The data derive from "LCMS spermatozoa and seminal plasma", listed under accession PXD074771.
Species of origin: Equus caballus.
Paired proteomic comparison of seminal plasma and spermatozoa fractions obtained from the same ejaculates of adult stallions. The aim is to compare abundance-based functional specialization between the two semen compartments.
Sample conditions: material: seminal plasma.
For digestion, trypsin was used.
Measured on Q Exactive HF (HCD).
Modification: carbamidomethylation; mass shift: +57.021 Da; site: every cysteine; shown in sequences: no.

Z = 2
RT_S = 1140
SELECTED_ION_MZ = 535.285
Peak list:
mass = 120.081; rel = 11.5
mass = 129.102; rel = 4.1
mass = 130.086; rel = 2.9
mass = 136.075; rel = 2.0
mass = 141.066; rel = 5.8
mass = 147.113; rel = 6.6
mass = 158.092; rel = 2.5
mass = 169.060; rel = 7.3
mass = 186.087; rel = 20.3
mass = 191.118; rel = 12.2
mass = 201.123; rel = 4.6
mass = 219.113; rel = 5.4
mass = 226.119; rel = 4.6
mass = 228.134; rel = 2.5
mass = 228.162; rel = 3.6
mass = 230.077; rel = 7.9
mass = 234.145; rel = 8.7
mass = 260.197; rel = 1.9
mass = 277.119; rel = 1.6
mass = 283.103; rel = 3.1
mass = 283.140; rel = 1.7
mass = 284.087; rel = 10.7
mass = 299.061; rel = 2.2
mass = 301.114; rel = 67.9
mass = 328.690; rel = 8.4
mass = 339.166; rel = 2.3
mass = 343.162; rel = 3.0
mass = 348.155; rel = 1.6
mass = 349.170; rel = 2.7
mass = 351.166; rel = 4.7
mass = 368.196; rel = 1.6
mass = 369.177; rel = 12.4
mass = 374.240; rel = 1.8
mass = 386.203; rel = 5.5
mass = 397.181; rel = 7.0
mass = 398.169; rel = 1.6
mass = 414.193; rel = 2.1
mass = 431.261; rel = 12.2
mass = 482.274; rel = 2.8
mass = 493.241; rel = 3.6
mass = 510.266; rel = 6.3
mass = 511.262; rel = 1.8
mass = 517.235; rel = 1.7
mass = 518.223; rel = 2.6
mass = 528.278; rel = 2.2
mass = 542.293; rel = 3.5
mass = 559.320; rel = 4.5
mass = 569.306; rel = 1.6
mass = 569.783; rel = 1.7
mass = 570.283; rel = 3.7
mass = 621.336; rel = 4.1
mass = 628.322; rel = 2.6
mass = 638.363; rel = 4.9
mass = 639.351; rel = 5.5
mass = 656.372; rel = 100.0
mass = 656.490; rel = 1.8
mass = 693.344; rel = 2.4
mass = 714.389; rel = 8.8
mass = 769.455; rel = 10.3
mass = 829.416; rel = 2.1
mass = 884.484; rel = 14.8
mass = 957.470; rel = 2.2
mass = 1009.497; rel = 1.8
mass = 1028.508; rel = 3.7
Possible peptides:
#1 ANDLPQGNLK | firm
Molecular formula: C45H76N14O16
Monoisotopic mass: 1068.5564 Da
Matched intensity: 69%
Bonds covered: 8 of 9
From protein: Prominin 1 (PROM1, A0A9L0TQC0)
Location: 650-659
Species: Equus caballus
Peaks accounted for:
- 147.11: y1
- 260.20: y2
- 374.24: y3
- 431.26: y4
- 559.32: y5
- 656.37: y6
- 328.69: y6 2+
- 769.46: y7
- 884.48: y8
- 186.09: b2
- 301.11: b3
- 129.10: y1-H2O
- 130.09: y1-NH3
- 542.29: y5-NH3
- 639.35: y6-NH3
- 169.06: b2-NH3
- 283.10: b3-H2O
- 284.09: b3-NH3
- 493.24: b5-H2O
- 158.09: a2
- 226.12: internal PQ
- 228.13: internal NL
- 230.08: internal ND
- 283.14: internal PQG
- 343.16: internal NDL
- 397.18: internal PQGN
- 510.27: internal PQGNL
Another precursor seems to contribute: AFEVQAQDPNRAEK (3+), giving b2 219.11, b3 348.16, y6 714.39, y7 829.42, y8 957.47, y9 1028.51